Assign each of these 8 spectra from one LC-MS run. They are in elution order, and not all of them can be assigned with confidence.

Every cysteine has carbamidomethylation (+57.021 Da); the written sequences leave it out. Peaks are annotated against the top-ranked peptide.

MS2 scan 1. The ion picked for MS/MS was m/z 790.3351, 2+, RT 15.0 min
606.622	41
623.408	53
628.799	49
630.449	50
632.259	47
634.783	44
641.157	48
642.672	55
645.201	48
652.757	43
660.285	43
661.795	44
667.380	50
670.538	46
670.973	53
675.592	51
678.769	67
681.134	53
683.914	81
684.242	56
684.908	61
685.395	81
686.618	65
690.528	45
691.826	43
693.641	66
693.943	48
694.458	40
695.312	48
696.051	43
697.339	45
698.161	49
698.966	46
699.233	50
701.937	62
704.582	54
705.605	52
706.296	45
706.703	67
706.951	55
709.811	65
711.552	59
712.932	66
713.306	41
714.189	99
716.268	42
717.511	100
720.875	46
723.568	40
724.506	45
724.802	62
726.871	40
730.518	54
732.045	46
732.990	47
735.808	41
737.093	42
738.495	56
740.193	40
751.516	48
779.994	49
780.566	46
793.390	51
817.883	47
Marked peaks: no ion series assigned
Top hit: unidentified

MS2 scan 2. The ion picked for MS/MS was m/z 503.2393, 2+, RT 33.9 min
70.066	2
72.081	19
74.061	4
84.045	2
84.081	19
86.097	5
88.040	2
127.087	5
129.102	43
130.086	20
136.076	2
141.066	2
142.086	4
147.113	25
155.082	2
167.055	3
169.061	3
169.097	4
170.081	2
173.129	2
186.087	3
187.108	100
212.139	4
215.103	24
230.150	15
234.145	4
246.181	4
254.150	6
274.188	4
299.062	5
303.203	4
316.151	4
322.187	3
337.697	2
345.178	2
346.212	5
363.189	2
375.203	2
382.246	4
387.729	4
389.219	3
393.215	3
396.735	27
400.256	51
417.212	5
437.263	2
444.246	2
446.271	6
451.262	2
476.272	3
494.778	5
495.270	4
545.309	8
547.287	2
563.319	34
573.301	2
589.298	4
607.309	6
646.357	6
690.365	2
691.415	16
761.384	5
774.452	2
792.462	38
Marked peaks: no ion series assigned
Top hit: unassigned
Some peaks fit a peptide that may have been co-isolated: DVTKYPGVK [z=2] - 147.113: y1, 215.103: b2, 246.181: y2, 303.203: y3, 316.151: b3, 400.256: y4, 444.246: b4, 563.319: y5, 607.309: b5, 691.415: y6, 761.384: b7, 792.462: y7

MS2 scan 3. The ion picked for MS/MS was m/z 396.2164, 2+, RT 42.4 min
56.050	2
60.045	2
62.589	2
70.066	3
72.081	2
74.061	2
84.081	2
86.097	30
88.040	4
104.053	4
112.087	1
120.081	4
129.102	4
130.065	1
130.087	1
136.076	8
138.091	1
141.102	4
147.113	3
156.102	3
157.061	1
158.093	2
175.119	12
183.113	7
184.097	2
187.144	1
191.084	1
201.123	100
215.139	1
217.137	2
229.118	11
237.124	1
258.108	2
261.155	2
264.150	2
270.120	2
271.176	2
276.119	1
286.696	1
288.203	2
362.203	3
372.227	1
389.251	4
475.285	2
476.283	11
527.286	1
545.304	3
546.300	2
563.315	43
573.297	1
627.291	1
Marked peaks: 175.119: y1, 288.203: y2, 389.251: y3, 476.283: y4, 563.315: y5, 229.118: b2, 158.093: y1-NH3, 271.176: y2-NH3, 372.227: y3-NH3, 545.304: y5-H2O, 88.040: a1, 201.123: a2, 187.144: internal TL-CO, 215.139: internal TL, 258.108: internal SST-H2O, 276.119: internal SST, 60.045: immonium S, 74.061: immonium T, 86.097: immonium L/I, 112.087: immonium R-NH3
Top hit: DLSSTLR
Estimated probability: 0.90
Also possible: none
Molecular formula: C32H58N10O13
Source protein: TonB-dependent siderophore receptor (PBR_0438, D8DUF8)

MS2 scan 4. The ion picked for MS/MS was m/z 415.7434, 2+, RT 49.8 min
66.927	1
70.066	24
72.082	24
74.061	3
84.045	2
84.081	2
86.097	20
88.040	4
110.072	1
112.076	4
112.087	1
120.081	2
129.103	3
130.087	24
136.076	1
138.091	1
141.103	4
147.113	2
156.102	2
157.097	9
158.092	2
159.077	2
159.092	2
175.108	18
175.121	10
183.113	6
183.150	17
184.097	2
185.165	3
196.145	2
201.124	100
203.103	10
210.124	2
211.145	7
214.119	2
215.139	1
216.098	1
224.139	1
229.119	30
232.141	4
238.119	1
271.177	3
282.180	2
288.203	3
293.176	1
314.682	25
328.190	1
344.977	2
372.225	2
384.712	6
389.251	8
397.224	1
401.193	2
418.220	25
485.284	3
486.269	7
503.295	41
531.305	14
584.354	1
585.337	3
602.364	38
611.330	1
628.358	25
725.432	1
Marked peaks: 175.121: y1, 288.203: y2, 389.251: y3, 503.295: y4, 602.364: y5, 229.119: b2, 328.190: b3, 158.092: y1-NH3, 271.177: y2-NH3, 372.225: y3-NH3, 485.284: y4-H2O, 486.269: y4-NH3, 584.354: y5-H2O, 585.337: y5-NH3, 293.176: y5-NH3++, 88.040: a1, 201.124: a2, 214.119: internal VN, 215.139: internal TL, 216.098: internal NT, 72.082: immonium V, 74.061: immonium T, 86.097: immonium L/I, 112.087: immonium R-NH3
Top hit: DLVNTLR
Estimated probability: 0.85
Also possible: none
Molecular formula: C35H63N11O12
Source protein: RagB/SusD domain protein (PBR_2273, D8DYL5)

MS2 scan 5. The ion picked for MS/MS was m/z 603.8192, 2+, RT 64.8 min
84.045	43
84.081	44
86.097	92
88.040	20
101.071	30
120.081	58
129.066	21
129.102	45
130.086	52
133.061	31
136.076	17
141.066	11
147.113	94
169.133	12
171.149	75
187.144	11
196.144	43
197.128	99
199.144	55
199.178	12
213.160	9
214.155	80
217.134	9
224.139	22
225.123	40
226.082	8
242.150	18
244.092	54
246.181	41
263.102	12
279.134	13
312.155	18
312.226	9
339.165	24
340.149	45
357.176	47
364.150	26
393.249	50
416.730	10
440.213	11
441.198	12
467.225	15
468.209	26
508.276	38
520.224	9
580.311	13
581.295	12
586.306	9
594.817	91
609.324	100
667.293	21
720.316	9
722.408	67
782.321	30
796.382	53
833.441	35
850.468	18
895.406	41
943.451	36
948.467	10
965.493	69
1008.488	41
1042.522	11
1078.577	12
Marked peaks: 147.113: y1, 246.181: y2, 393.249: y3, 508.276: y4, 609.324: y5, 722.408: y6, 850.468: y7, 965.493: y8, 1078.577: y9, 242.150: b2, 357.176: b3, 129.102: y1-H2O, 130.086: y1-NH3, 833.441: y7-NH3, 416.730: y7-H2O++, 948.467: y8-NH3, 224.139: b2-H2O, 225.123: b2-NH3, 339.165: b3-H2O, 340.149: b3-NH3, 467.225: b4-H2O, 468.209: b4-NH3, 580.311: b5-H2O, 581.295: b5-NH3, 796.382: b7-H2O, 943.451: b8-H2O, 1042.522: b9-H2O, 101.071: a1, 214.155: a2, 594.817: precursor-H2O++, 244.092: internal DQ, 263.102: internal DF, 364.150: internal TDF, 84.045: immonium Q-NH3, 84.081: immonium K-NH3, 86.097: immonium L/I, 88.040: immonium D, 120.081: immonium F
Top hit: QLDQLTDFVK
Estimated probability: 0.99
Also possible: none
Molecular formula: C54H87N13O18
Source protein: Aspartate--tRNA ligase (aspS, D8DYU1)

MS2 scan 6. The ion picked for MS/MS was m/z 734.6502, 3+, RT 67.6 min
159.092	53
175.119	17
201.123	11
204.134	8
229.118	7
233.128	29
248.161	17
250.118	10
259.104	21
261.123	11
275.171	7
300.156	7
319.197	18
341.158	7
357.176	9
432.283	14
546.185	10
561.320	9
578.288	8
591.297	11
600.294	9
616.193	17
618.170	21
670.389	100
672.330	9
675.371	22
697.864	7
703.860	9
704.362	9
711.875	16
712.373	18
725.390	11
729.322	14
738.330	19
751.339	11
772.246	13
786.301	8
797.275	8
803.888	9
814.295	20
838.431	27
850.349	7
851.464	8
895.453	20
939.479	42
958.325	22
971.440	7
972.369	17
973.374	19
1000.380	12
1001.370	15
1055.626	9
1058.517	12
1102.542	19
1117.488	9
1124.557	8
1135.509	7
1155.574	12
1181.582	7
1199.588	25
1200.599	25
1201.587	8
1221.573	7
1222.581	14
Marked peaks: no ion series assigned
Top hit: none found

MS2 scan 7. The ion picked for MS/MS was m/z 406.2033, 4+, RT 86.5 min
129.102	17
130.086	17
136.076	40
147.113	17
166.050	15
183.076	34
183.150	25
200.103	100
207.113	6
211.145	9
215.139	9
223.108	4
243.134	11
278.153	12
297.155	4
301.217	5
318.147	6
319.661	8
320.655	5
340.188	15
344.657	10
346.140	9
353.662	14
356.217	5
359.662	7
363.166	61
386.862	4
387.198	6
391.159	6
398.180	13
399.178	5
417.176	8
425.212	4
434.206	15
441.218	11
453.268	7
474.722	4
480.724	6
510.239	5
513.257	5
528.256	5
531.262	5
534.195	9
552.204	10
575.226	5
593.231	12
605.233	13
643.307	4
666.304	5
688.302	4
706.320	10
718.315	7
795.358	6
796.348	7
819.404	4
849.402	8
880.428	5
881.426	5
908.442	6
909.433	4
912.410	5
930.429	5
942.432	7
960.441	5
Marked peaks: no ion series assigned
Top hit: unidentified

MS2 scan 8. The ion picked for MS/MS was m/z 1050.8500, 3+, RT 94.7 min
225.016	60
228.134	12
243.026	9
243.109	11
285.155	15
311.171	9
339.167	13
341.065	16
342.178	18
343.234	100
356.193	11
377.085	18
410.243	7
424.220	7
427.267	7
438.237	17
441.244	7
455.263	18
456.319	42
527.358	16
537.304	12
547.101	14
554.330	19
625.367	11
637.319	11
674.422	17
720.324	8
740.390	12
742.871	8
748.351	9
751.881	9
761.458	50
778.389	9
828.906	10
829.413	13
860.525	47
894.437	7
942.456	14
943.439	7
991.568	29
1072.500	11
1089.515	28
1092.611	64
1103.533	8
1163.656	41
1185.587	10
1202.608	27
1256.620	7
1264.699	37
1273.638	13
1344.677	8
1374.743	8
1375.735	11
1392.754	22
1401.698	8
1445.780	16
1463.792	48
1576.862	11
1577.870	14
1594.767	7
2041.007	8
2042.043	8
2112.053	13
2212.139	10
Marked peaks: no ion series assigned
Top hit: no peptide assigned

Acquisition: Material from Segatella baroniae B14 was analysed. Sample conditions: strain: B14; material: cells; medium: M2-B. Digestion: trypsin. Setup: Q Exactive HF, HCD.